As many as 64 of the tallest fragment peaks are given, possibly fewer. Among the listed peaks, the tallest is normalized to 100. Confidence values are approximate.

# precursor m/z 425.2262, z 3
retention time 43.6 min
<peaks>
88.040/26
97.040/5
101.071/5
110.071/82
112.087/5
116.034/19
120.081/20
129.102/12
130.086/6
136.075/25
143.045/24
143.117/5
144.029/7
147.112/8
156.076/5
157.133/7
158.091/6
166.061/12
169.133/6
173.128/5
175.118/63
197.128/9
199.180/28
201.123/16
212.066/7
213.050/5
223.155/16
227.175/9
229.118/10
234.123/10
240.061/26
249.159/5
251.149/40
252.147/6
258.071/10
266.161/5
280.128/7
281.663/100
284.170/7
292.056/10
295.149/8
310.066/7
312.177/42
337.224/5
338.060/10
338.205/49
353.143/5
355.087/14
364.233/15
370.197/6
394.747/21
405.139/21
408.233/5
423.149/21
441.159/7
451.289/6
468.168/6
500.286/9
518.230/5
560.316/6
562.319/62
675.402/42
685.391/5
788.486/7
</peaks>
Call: [Formyl]-DNDLILHLHR
Confidence: favoured
Measured neutral mass: 1272.657 Da
Ions assigned: 175.118 (y(1)), 312.177 (y(2)), 562.319 (y(4)), 281.663 (y(4)++), 675.402 (y(5)), 338.205 (y(5)++), 788.486 (y(6)), 394.747 (y(6)++), 451.289 (y(7)++), 144.029 (b(1)), 258.071 (b(2)), 158.091 (y(1)-NH3), 295.149 (y(2)-NH3), 408.233 (y(3)-NH3), 500.286 (y(8)-NH3++), 240.061 (b(2)-H2O), 355.087 (b(3)-H2O), 468.168 (b(4)-H2O), 116.034 (a(1)), 199.180 (internal-LI-CO), 201.123 (internal-DL-CO), 223.155 (internal-LH-CO), 227.175 (internal-LI), 229.118 (internal-DL), 251.149 (internal-LH), 364.233 (internal-ILH), 88.040 (imm. D), 110.071 (imm. H), 112.087 (imm. R-NH3)

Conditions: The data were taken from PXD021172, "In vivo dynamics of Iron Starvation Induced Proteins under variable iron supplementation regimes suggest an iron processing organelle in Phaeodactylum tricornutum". This sample is of Phaeodactylum tricornutum origin. Conditions of this sample: material: cells. The enzyme used for digestion was trypsin. The experiment used Q Exactive Plus as its mass spectrometer.